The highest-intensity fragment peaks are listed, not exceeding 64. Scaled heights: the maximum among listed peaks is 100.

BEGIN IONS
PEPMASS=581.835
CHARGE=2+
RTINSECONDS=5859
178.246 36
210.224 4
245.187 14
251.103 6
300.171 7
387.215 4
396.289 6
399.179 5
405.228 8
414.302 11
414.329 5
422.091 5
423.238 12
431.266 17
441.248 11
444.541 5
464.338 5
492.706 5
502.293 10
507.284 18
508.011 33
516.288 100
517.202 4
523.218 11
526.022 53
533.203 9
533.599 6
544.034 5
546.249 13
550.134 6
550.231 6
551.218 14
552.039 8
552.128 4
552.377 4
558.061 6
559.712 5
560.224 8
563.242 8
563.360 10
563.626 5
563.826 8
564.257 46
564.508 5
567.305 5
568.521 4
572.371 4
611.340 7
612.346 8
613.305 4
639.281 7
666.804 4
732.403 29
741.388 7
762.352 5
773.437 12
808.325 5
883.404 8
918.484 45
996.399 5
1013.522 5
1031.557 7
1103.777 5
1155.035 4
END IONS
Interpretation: SRFDLLWLI - strong, 90%
Elemental formula: C57H87N13O13
Backbone bonds with an ion: 3 of 8
Observed mass: 1161.655 Da
Fragment annotation:
245.187	y2
431.266	y3
507.284	b8-H2O²⁺
516.288	b8²⁺
732.403	b6
918.484	b7

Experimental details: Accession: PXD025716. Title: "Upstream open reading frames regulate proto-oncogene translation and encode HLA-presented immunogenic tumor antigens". Sample source (organism): Homo sapiens. The sample: material: CD34-enriched hematopoietic progenitor cells from mobilized blood; clinical group: benign (no hematological malignancy); extract: HLA class I peptides (W6/32 immunoaffinity); method: nano-LC-MS/MS, Orbitrap Fusion Lumos, CID, positive. Take into account that no protease digestion was applied to these peptides. Dissociation method: CID.